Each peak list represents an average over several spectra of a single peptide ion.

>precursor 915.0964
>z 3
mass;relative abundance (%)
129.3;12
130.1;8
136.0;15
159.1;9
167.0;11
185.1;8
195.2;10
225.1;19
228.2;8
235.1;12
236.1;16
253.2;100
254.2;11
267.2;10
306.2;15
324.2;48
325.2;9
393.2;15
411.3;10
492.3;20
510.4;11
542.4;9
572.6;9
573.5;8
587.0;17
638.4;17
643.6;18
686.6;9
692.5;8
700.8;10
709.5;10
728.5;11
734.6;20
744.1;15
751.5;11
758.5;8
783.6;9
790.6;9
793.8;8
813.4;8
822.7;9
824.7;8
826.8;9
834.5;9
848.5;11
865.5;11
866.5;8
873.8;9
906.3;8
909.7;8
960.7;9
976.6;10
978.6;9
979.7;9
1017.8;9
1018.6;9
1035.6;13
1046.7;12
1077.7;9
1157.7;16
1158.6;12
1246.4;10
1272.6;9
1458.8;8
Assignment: DHASVQINIGHLDAN[+0.9840]GLYDGHFTTF (very high)
Mods: deamidation on N15
Molecular formula: C122H175N33O40
Calculated mass: 2742.2674 Da
From protein: Small ribosomal subunit protein eS21 (RPS21, Q41852)
Residues: 28-52
Stretches of unproven order: D1-H2, D13-A14, L17-D19, F22-T23, T24-F25
Fragment matches: 253.2: b2 | 324.2: b3 | 492.3: b5-H2O | 225.1: a2 | 643.6: b12(2+) | 587.0: b11(2+) | 638.4: b6 | 1157.7: y10 | 744.1: b21(3+) | 306.2: b3-H2O | 393.2: b4-H2O | 1035.6: b10 | 1046.7: b20(2+) | 235.1: b2-H2O | 1158.6: y10+i | 848.5: b8-NH3 | 751.5: b7 | 865.5: b8 | 510.4: b5 | 709.5: y6 | 267.2: y2 | 1246.4: y23(2+) | 411.3: b4 | 978.6: b9 | 826.8: b23(3+) | 822.7: b16(2+) | 1272.6: y11 | 960.7: b18(2+) or b9-H2O | 1458.8: y13

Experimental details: Sample source (organism): Zea mays. Fragmentation method: HCD. Fragments were measured at unit resolution, so match them within 0.5 m/z.